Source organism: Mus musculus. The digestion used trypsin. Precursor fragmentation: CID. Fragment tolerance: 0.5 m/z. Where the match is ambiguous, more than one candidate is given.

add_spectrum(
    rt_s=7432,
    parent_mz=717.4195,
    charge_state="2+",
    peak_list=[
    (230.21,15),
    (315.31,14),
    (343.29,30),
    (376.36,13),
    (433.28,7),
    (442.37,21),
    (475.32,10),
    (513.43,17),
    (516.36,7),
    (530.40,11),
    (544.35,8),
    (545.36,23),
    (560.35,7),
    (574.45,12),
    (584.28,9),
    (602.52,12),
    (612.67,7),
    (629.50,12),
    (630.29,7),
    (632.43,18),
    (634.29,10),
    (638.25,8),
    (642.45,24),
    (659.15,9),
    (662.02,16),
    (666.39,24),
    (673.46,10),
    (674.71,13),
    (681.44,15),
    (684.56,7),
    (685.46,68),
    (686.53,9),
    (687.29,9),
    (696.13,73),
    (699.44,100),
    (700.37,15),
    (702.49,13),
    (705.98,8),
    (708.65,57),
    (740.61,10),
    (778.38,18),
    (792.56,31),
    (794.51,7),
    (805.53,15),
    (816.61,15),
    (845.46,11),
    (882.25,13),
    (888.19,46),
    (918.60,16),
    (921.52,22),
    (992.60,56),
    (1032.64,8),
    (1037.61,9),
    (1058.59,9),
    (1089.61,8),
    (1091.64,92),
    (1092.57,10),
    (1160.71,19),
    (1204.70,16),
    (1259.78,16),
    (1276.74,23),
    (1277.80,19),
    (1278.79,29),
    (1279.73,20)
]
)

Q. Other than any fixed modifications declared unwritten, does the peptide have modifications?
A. Yes, it carries a TMT 6/10/11-plex tag on the N-terminus.

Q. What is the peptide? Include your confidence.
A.
1. [+229.1629]-IVAEYLNGAVR (prob. 0.99)

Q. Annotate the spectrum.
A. [(516.36, "y5+"), (629.50, "y6+"), (792.56, "y7+"), (921.52, "y8+"), (992.60, "y9+"), (1091.64, "y10+"), (343.29, "b1+"), (442.37, "b2+"), (513.43, "b3+"), (642.45, "b4+"), (805.53, "b5+"), (918.60, "b6+"), (1032.64, "b7+"), (1089.61, "b8+"), (1160.71, "b9+"), (1259.78, "b10+"), (315.31, "a1+"), (708.65, "precursor-H2O++"), (1092.57, "y10+ iso1")]

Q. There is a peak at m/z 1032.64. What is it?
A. You are looking at b7+ at m/z 1032.64, which corresponds to the first 7 residues (IVAEYLN), charge 1+.

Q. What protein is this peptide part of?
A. Large ribosomal subunit protein mL43 (Mrpl43, Q99N89), residues 75 to 85.

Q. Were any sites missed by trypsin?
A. No site was missed.